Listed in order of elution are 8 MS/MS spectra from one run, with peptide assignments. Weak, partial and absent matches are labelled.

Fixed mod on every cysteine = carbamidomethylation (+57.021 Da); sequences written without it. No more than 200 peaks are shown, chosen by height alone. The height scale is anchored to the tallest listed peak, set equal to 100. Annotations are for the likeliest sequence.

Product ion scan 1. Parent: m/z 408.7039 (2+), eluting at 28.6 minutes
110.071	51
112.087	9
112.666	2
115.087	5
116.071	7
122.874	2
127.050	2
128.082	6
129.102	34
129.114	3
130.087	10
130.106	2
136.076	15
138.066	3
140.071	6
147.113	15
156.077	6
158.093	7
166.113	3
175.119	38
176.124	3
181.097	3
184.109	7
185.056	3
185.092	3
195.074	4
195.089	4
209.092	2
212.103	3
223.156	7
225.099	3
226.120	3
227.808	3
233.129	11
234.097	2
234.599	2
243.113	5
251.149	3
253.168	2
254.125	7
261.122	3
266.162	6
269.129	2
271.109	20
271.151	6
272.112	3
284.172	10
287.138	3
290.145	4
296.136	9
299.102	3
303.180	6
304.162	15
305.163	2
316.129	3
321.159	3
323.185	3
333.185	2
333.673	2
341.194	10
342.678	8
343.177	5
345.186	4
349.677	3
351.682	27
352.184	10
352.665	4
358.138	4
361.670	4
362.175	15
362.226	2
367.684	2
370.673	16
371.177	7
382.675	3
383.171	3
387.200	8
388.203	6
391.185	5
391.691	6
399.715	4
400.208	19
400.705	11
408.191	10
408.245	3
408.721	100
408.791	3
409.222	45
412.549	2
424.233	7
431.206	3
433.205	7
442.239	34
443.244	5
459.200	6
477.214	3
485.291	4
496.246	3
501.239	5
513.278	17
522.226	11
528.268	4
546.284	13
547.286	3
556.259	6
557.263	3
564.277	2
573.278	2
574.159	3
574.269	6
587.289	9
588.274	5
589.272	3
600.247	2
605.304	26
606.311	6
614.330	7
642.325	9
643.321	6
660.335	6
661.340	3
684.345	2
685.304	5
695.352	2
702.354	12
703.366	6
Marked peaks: 110.071 H immonium, 129.102 y1-18, 130.087 y1-17, 130.106 y1-18 13C, 136.076 Y immonium, 147.113 y1, 184.109 a2, 195.074 b2-17, 212.103 b2, 266.162 y2-18, 284.172 y2, 296.136 int(TGH), 323.185 y3-18, 341.194 y3, 342.678 y6-18^2, 343.177 y6-18^2 13C, 351.682 y6^2, 352.184 y6^2 13C, 358.138 b3-17, 424.233 y4-18, 442.239 y4, 443.244 y4 13C, 459.200 int(YTGH), 587.289 y5-18, 588.274 y5-17, 589.272 y5-17 13C, 605.304 y5, 606.311 y5 13C, 684.345 y6-18, 702.354 y6
Potential peptides:
1) NPYTGHK [strong, 95%]
Precursor mass error: +0.8 ppm; Intensity explained: 34%

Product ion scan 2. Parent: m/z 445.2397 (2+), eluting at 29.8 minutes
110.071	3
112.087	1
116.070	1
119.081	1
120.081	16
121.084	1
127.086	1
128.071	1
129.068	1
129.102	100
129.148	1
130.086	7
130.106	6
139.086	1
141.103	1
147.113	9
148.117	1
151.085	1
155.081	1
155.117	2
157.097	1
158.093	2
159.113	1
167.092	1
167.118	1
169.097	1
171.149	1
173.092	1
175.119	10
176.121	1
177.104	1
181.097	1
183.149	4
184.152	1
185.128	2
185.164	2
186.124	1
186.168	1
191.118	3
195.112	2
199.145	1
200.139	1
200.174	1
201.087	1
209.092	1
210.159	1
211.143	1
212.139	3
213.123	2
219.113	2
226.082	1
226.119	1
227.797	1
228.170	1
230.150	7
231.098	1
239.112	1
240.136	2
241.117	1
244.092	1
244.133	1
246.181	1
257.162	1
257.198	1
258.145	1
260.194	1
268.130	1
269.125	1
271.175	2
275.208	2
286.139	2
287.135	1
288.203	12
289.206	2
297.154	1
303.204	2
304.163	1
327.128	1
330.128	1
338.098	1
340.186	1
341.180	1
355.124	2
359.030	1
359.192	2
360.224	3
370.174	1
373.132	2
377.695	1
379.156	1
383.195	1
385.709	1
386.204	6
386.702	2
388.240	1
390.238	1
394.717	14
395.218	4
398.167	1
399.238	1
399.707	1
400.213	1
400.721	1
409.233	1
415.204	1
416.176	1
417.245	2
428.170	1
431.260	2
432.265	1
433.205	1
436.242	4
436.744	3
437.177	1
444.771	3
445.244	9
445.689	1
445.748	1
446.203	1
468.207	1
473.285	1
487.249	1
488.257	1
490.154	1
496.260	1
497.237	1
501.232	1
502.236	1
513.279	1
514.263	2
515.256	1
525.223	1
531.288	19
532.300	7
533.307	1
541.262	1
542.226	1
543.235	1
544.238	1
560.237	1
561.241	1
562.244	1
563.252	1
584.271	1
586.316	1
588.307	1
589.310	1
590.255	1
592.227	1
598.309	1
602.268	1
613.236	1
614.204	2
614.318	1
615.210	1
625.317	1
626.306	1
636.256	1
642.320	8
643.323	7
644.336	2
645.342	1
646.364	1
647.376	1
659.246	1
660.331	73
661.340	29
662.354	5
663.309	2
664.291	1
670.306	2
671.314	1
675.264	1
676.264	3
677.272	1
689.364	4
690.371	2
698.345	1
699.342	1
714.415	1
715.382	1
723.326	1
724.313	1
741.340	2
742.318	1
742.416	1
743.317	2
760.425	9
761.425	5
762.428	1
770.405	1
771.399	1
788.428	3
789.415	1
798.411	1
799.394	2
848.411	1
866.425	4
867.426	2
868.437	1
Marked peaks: 112.087 R-17 immonium, 158.093 y1-17, 175.119 y1, 176.121 y1 13C, 212.139 b2-18, 213.123 b2-17, 226.082 int(EN-18), 230.150 b2, 240.136 int(KE-18), 244.092 int(EN), 258.145 int(KE), 271.175 y2-17, 288.203 y2, 289.206 y2 13C, 341.180 b3-18, 359.192 b3, 385.709 y6-18^2, 386.204 y6-17^2, 386.702 y6-17^2 13C, 394.717 y6^2, 395.218 y6^2 13C, 399.238 y3-18, 417.245 y3, 445.244 parent^2, 445.748 parent^2 13C, 501.232 int(KENE), 502.236 int(KENE) 13C, 513.279 y4-18, 514.263 y4-17, 531.288 y4, 584.271 b5-18, 642.320 y5-18, 660.331 y5, 661.340 y5 13C, 771.399 y6-17, 788.428 y6
Potential peptides:
1) TKENELR [very strong, 98%]
Precursor mass error: -1.9 ppm; Intensity explained: 40%

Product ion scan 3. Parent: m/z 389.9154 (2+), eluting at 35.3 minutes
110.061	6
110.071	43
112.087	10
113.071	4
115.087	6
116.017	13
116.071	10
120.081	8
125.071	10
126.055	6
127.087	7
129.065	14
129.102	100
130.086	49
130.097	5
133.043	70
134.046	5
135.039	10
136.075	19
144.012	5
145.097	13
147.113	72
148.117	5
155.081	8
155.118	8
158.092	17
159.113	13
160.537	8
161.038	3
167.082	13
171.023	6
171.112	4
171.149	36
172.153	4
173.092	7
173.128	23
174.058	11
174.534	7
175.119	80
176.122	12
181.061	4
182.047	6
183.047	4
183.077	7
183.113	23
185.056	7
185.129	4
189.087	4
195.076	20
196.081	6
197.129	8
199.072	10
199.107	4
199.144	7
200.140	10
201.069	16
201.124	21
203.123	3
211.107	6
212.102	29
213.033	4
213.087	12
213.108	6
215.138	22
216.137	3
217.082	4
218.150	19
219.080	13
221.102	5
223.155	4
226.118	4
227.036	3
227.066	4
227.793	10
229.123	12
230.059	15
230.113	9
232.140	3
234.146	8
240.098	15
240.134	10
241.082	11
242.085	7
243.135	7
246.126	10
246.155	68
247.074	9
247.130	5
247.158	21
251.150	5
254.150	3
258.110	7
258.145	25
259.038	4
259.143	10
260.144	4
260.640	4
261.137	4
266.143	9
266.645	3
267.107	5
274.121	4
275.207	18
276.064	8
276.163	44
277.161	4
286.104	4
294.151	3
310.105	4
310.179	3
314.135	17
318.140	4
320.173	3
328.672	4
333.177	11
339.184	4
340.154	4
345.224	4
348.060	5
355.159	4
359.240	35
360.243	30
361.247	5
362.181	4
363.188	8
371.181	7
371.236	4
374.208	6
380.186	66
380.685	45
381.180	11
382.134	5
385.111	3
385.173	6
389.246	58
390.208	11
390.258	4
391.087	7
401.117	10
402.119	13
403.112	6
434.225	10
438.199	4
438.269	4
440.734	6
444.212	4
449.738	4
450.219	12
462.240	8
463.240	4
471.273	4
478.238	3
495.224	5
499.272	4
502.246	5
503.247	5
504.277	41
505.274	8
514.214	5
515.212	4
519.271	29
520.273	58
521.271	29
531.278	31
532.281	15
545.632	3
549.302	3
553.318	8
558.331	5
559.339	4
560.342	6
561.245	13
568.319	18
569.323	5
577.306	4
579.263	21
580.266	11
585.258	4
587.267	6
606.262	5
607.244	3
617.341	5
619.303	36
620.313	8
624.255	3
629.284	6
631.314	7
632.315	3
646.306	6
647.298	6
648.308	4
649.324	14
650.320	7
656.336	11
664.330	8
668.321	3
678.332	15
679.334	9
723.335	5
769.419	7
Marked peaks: none
Potential peptides: unassigned

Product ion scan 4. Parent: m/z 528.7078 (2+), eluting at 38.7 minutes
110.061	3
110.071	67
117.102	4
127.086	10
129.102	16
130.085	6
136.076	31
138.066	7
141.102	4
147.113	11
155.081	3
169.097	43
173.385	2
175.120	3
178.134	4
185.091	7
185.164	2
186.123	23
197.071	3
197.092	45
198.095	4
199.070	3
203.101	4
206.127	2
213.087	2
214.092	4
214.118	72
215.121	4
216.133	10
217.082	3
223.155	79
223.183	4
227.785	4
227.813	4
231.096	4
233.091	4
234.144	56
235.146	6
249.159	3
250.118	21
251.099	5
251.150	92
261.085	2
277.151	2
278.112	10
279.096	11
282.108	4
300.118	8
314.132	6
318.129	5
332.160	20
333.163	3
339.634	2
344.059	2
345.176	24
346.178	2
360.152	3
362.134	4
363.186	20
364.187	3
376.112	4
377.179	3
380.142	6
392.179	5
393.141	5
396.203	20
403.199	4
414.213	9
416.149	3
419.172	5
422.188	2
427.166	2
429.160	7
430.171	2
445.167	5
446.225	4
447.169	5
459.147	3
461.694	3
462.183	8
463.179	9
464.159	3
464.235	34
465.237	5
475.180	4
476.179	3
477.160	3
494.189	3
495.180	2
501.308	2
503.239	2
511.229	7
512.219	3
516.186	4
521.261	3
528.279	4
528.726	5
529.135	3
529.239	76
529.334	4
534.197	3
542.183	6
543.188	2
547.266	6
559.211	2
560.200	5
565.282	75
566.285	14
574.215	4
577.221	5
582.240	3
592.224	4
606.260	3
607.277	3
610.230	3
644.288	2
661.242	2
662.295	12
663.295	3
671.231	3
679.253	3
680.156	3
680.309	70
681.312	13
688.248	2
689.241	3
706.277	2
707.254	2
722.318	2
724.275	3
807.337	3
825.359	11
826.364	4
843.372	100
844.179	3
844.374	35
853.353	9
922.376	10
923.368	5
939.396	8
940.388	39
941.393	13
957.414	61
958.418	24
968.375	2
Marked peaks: none
Potential peptides: none found
A peptide near this m/z would explain some peaks: VNYDTTESK/2 at m/z 528.75, with 147.113 y1, 214.118 b2, 234.144 y2, 363.186 y3, 377.179 b3, 464.235 y4, 565.282 y5, 680.309 y6, 843.372 y7, 957.414 y8

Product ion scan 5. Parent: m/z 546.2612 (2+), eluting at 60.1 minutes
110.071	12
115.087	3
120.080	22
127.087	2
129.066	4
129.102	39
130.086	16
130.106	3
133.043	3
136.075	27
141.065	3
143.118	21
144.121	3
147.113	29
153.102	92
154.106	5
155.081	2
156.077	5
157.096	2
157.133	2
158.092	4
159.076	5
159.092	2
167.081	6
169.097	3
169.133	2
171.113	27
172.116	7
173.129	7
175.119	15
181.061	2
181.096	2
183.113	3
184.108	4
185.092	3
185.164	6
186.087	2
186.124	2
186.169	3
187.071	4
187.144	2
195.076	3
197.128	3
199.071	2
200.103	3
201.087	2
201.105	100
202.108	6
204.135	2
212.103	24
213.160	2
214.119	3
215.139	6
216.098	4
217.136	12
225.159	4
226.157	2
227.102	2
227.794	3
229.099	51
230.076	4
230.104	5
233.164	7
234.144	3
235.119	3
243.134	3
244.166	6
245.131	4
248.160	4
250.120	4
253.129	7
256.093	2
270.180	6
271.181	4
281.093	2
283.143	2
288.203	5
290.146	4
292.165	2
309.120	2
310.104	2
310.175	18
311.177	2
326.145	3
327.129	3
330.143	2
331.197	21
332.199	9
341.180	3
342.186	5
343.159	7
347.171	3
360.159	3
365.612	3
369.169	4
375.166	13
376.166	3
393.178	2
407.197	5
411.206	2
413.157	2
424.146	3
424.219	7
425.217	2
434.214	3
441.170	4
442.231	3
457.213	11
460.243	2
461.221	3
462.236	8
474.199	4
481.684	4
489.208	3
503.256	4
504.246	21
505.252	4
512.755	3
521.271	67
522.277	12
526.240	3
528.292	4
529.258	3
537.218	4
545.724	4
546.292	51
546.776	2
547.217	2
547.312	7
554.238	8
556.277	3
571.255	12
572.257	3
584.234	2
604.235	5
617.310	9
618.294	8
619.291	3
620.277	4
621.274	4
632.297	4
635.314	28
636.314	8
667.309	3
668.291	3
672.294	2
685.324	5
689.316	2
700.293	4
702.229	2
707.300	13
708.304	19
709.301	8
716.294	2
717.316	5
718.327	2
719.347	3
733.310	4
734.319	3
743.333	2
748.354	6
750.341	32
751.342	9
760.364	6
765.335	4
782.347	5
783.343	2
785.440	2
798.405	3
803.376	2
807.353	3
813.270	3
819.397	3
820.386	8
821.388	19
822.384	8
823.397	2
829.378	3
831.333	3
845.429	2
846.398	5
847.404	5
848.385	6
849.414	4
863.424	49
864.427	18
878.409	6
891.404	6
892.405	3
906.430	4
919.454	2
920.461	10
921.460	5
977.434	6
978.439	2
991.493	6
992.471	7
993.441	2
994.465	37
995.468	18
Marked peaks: 129.102 y1-18, 130.086 y1-17, 130.106 y1-18 13C, 136.075 Y immonium, 147.113 y1, 184.108 int(NP-28), 201.105 a2, 202.108 a2 13C, 212.103 int(NP), 217.136 int(MI-28), 229.099 b2, 230.076 int(DN), 230.104 b2 13C, 245.131 int(MI), 292.165 y2-18, 310.175 y2, 311.177 y2 13C, 326.145 int(NPN), 327.129 int(DNP), 342.186 b3, 343.159 int(IDN), 360.159 int(MID), 375.166 int(PNY), 376.166 int(PNY) 13C, 424.219 y3, 441.170 int(DNPN), 457.213 b4, 474.199 int(MIDN), 489.208 int(NPNY), 504.246 y4-17, 505.252 y4-17 13C, 521.271 y4, 522.277 y4 13C, 571.255 b5, 572.257 b5 13C, 635.314 y5, 636.314 y5 13C, 733.310 y6-17, 734.319 y6-17 13C, 750.341 y6, 751.342 y6 13C, 782.347 b7, 846.398 y7-17, 847.404 y7-17 13C, 863.424 y7, 864.427 y7 13C, 977.434 y8-17, 978.439 y8-17 13C, 994.465 y8, 995.468 y8 13C
Potential peptides:
1) PMIDNPNYK [strong, 90%]
Precursor mass error: -3.6 ppm; Intensity explained: 48%
Probable second peptide in the scan: VAVLSCEPSK/2 at m/z 545.28, with 171.113 b2, 234.144 y2, 270.180 b3, 331.197 y3, 460.243 y4, 707.300 y6, 820.386 y7, 919.454 y8

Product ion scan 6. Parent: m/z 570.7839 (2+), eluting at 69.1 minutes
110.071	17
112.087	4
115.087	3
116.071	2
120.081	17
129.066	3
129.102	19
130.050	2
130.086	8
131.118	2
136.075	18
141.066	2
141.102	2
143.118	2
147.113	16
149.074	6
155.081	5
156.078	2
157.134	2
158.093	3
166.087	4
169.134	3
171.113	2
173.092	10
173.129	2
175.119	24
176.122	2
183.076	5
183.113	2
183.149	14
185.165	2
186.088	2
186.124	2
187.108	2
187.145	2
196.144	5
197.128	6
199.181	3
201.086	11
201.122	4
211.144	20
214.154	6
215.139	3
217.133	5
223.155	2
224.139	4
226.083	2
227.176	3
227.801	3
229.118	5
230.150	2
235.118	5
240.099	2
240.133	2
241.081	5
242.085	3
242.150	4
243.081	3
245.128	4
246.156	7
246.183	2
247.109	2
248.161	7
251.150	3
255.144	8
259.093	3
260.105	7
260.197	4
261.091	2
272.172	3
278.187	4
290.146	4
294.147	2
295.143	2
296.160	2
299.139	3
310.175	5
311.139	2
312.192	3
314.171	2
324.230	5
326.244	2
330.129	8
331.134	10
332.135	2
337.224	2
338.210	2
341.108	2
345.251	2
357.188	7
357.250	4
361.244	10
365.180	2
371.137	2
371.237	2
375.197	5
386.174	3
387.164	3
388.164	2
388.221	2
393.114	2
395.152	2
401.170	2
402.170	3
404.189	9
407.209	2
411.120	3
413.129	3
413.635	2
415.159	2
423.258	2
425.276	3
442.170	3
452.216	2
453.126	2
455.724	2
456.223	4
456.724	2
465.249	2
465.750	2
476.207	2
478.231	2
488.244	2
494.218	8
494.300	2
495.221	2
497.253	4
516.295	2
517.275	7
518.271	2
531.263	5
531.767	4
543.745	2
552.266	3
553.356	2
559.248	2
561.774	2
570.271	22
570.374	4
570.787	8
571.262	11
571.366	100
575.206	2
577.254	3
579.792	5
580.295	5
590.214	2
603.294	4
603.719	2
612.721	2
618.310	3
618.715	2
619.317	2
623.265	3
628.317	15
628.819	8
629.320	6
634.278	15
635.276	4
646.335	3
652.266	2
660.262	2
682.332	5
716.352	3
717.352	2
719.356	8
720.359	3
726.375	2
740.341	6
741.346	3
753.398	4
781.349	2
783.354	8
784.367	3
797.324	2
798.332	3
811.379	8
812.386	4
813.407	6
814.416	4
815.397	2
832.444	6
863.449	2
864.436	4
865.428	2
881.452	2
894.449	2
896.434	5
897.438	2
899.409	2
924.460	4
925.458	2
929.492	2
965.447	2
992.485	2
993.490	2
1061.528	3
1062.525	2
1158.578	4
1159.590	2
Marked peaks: none
Potential peptides: not identified
A peptide near this m/z would explain some peaks: QLIVPPHLAHGENGAR/3 at m/z 570.31, with 175.119 y1, 242.150 b2, 246.156 y2, 740.341 y7, 811.379 y8, 924.460 y9, 1061.528 y10, 1158.578 y11

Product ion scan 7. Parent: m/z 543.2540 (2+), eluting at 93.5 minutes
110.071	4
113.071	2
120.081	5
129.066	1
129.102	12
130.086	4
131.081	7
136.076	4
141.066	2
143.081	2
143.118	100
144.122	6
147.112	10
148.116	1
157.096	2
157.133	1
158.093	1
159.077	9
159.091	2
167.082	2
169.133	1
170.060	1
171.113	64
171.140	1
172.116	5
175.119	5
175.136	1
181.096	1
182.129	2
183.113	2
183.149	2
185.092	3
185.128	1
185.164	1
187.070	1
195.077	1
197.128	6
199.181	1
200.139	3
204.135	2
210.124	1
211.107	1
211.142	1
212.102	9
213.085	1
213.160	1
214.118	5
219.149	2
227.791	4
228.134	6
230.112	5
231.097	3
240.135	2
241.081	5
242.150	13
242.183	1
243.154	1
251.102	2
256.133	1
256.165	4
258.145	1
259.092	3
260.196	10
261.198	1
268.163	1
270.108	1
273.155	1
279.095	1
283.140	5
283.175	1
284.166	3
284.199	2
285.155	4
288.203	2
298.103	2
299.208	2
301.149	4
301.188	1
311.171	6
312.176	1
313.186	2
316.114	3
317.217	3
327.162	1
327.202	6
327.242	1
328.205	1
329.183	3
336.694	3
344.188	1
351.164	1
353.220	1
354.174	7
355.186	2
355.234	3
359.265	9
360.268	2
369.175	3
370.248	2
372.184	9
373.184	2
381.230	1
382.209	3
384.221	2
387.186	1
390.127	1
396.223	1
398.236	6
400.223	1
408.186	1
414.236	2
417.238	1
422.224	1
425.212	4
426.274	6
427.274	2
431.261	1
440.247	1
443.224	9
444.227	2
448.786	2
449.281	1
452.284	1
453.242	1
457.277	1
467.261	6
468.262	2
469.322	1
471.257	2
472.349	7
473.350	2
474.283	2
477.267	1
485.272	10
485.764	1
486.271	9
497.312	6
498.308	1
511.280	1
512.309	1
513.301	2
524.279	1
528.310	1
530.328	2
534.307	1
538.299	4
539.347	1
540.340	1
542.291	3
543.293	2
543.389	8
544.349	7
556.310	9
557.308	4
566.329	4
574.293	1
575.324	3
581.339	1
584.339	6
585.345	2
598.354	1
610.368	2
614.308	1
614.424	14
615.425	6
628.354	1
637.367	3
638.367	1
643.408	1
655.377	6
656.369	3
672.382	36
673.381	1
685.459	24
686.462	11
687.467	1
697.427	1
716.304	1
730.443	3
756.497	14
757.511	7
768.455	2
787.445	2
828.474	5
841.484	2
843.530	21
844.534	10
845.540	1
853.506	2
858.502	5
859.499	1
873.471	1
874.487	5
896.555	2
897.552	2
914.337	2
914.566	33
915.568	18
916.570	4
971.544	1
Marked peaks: none
Potential peptides: not identified
A peptide near this m/z would explain some peaks: AVASAAAALVLK/2 at m/z 542.84, with 147.112 y1, 171.113 b2, 242.150 b3, 260.196 y2, 329.183 b4, 359.265 y3, 471.257 b6, 472.349 y4, 542.291 b7, 543.389 y5, 614.424 y6, 685.459 y7, 756.497 y8, 843.530 y9, 914.566 y10

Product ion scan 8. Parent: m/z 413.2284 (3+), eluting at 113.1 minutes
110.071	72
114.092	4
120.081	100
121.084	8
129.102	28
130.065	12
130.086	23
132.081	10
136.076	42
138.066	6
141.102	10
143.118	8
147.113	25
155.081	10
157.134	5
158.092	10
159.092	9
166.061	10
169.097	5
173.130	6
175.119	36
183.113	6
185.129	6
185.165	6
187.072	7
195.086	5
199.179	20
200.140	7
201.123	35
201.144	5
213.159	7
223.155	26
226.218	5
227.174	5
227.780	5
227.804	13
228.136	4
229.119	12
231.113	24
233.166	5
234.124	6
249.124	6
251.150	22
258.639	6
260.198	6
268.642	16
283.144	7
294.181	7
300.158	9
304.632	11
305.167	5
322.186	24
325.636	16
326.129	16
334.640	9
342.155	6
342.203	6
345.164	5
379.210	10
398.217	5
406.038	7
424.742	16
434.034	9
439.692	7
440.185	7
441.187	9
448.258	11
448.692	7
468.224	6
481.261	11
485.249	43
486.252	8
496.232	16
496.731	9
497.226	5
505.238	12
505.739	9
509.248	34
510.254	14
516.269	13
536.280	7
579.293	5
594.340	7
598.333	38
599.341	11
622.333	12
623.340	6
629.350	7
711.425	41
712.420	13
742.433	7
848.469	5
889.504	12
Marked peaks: 110.071 H immonium, 120.081 F immonium, 121.084 F immonium 13C, 136.076 Y immonium, 158.092 y1-17, 175.119 y1, 199.179 int(IL-28), 223.155 int(IH-28), 227.174 int(IL), 249.124 a2, 251.150 int(IH), 322.186 y2, 398.217 int(FIH), 424.742 y6^2, 468.224 y3-17, 485.249 y3, 486.252 y3 13C, 509.248 b4-18, 510.254 b4-18 13C, 598.333 y4, 599.341 y4 13C, 622.333 b5-18, 623.340 b5-18 13C, 711.425 y5, 848.469 y6
Potential peptides:
1) EFIHILYFR [very strong, 98%]
Precursor mass error: -1.7 ppm; Intensity explained: 48%

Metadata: Biological source: Mus musculus. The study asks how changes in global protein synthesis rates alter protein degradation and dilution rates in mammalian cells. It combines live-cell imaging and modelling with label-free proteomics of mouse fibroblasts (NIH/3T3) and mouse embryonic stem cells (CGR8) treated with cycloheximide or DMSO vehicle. For digestion, trypsin was used. Fragmentation was carried out by HCD, with Orbitrap Exploris 480 as the instrument.